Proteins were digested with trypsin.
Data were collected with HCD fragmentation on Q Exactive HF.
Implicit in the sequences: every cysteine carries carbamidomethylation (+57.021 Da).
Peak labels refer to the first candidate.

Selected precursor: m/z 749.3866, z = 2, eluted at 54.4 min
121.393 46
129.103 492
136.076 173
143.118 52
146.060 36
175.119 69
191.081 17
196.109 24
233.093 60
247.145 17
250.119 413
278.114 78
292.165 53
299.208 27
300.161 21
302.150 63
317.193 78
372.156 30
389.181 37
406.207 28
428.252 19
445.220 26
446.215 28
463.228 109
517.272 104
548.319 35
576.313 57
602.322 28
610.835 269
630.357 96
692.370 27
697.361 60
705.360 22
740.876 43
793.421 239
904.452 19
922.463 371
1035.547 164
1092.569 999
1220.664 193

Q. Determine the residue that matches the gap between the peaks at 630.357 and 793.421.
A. Subtraction gives 163.064, which matches the residue mass of tyrosine (Y) (163.063).

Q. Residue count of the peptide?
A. Its length is 13 residues.

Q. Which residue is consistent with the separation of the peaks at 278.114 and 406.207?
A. The distance between the peaks is 128.093, which fits the residue mass of lysine (K), 128.095.

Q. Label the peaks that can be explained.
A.
175.12: y1
317.19: y3
517.27: y5
630.36: y6
793.42: y7
922.46: y8
1035.55: y9
1092.57: y10
1220.66: y11
610.84: y11 2+
692.37: y12 2+
278.11: b2
406.21: b3
463.23: b4
576.31: b5
705.36: b6
904.45: y8-H2O
602.32: y11-NH3 2+
389.18: b3-NH3
445.22: b4-H2O
250.12: a2
548.32: a5
740.88: p-NH3 2+
292.17: internal YK
299.21: internal KGI
428.25: internal KGIE
136.08: Imm-Y

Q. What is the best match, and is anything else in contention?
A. NYKGIEYLAEAAR, high, 99%

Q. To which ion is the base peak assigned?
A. m/z 1092.569 is identified as y10, representing the last 10 residues (GIEYLAEAAR), charge 1+.

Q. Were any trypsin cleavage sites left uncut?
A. missed=1; after K3.

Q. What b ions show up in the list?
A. b2, b3, b4, b5 and b6.

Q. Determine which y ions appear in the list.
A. y1, y3, y5, y6, y7, y8, y9, y10, y11 and y12.